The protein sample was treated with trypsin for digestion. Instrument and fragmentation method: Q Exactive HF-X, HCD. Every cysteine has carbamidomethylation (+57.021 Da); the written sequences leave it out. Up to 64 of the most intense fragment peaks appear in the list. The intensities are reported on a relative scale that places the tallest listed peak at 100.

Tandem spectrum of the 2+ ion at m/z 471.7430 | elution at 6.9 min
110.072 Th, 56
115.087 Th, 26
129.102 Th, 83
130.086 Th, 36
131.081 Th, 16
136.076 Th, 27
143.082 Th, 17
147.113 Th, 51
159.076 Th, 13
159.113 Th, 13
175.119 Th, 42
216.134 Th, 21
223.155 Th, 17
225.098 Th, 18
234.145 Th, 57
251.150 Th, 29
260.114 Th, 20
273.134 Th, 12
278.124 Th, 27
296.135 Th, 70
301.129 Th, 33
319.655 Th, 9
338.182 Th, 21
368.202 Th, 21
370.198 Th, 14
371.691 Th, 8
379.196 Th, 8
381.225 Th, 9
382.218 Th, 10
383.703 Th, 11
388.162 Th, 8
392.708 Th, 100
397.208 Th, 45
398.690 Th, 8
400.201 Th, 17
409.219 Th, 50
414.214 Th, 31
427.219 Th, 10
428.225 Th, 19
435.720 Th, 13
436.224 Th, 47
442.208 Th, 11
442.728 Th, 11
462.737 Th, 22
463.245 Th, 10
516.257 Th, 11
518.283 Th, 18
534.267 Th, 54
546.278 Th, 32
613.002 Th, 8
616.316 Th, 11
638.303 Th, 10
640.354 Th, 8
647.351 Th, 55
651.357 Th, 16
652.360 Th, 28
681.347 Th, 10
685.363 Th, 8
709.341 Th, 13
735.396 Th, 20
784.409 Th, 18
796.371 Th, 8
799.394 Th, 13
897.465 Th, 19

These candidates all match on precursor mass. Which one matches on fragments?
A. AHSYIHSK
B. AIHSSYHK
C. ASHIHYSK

ASHIHYSK, option C. The matched b and y ions number 8 for A, 6 for B and 15 for C.

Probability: 99%
Matched peaks:
110.072 → H immonium
129.102 → y1-H2O
130.086 → y1-NH3
131.081 → a2
136.076 → Y immonium
147.113 → y1
159.076 → b2
216.134 → y2-H2O
223.155 → internal HI-CO
225.098 → internal SH
234.145 → y2
251.150 → internal HI
273.134 → internal HY-CO
278.124 → b3-H2O
296.135 → b3
301.129 → internal HY
338.182 → internal SHI
379.196 → y3-H2O
381.225 → a4
383.703 → y6-H2O++
388.162 → internal HYS
392.708 → y6++
397.208 → y3
398.690 → b7++
409.219 → b4
414.214 → internal IHY
427.219 → y7-H2O++
436.224 → y7++
462.737 → parent-H2O++
516.257 → y4-H2O
518.283 → a5
534.267 → y4
546.278 → b5
647.351 → y5
681.347 → a6
709.341 → b6
784.409 → y6
796.371 → b7